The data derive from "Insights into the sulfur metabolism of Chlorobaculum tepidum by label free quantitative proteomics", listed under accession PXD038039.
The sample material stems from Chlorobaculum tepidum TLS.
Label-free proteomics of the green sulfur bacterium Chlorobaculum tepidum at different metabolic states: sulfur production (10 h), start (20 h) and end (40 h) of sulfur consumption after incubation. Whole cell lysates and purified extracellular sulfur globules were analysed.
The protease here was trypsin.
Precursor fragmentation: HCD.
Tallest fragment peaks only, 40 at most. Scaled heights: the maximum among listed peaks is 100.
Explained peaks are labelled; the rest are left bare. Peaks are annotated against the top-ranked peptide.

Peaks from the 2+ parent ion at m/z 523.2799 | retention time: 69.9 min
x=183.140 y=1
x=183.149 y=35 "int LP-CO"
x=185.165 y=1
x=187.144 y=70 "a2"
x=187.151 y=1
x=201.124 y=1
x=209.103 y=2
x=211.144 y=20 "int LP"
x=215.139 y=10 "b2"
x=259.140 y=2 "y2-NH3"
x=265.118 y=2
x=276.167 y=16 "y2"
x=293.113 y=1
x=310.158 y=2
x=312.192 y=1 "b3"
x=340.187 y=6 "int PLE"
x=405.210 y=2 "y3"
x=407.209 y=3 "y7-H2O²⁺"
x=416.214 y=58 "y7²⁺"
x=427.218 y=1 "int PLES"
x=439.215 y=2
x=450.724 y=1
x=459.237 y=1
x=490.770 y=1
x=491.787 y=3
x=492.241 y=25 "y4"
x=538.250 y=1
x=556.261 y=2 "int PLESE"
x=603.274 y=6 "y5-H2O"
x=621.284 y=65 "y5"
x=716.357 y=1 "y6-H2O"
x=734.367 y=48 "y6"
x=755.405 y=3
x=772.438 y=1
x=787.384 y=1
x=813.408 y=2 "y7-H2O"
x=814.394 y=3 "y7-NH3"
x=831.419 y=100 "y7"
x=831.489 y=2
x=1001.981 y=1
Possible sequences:
#1 TLPLESETR (confident, 99%)
Share of listed intensity explained: 94%
Bond coverage: 6 of 8
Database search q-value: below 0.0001
From protein: magnesium chelatase (bchH-1, Q8KB39)
Observed mass: 1044.545 Da
Residues the ladder does not order: T1-L2, T8-R9